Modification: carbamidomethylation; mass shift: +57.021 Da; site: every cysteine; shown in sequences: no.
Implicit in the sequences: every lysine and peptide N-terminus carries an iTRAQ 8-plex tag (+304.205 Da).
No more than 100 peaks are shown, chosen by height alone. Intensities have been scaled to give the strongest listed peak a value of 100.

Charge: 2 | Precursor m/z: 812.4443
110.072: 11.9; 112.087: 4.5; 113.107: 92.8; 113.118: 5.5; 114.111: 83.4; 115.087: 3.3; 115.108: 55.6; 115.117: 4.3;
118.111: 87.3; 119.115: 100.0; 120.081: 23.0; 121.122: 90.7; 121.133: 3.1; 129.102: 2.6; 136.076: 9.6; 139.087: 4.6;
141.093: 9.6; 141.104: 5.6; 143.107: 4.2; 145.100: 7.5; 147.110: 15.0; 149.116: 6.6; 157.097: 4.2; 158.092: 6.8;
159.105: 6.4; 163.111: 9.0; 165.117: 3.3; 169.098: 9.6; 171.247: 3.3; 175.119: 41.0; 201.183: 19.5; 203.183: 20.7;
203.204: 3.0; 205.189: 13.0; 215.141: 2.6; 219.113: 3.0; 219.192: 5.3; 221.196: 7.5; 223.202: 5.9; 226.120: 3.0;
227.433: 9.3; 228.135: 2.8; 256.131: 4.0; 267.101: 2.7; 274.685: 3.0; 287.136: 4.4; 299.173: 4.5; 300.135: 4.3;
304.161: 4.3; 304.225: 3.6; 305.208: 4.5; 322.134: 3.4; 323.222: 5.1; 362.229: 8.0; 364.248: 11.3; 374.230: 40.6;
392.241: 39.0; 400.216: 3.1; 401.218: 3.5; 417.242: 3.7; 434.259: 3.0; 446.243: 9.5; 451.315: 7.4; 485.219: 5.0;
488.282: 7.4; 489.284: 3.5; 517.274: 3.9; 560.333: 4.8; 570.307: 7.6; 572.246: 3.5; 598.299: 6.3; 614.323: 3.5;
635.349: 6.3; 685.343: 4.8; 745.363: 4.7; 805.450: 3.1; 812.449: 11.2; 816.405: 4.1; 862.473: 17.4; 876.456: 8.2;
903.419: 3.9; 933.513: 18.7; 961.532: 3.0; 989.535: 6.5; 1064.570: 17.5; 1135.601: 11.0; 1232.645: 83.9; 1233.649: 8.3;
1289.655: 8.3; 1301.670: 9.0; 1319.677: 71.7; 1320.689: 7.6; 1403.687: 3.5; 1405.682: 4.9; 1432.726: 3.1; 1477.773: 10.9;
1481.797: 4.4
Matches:
- SPAMAGGLFAIER - almost certain
Elemental formula: C65[13C]7H118N19[15N]O20S
Calculated mass: 1622.8757 Da
Share of listed intensity explained: 62%
Bond coverage: 12 of 12
Observed mass: 1622.874 Da
Stretches of unproven order: none
Peak identities: 112.087 [imm R-NH3] | 113.107 [reporter ion] | 113.118 [reporter ion] | 114.111 [reporter ion] | 115.108 [reporter ion] | 115.117 [reporter ion] | 118.111 [reporter ion] | 119.115 [reporter ion] | 121.122 [reporter ion] | 158.092 [y(1)-NH3] | 175.119 [y(1)] | 228.135 [internal GGL] | 287.136 [y(2)-NH3] | 300.135 [internal PAM] | 304.161 [y(2)] | 364.248 [a(1)] | 392.241 [b(1)] | 400.216 [y(3)-NH3] | 417.242 [y(3)] | 485.219 [internal PAMAGG] | 488.282 [y(4)] | 489.284 [y(4) isotope] | 560.333 [b(3)] | 635.349 [y(5)] | 805.450 [y(7)] | 862.473 [y(8)] | 876.456 [b(7)] | 933.513 [y(9)] | 989.535 [b(8)] | 1064.570 [y(10)] | 1135.601 [y(11)] | 1232.645 [y(12)] | 1233.649 [y(12) isotope]

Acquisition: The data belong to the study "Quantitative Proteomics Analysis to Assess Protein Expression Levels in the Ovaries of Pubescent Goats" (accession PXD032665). The sample derives from Capra hircus. The sample: strain: Anhui white goat; material: ovary; itraq mix: prepubertal and pubertal ovaries. Protein cleavage by trypsin. Instrument used: Q Exactive HF.